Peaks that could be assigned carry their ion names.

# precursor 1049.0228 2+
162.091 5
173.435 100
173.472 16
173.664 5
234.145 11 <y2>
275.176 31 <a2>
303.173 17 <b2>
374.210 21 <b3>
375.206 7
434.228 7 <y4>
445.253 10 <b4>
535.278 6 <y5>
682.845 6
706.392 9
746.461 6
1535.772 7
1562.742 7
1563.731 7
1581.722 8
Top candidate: [+26.0157]-LYAAAGAEYRNWAVTAESK (confidence 0.40)
Observed mass: 2096.031 Da

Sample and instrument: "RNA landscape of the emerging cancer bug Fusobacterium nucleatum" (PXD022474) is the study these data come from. Source organism: Fusobacterium nucleatum subsp. nucleatum ATCC 23726. The sample: strain: ATCC 23726. The protein sample was treated with trypsin for digestion. Setup: Orbitrap Fusion, HCD.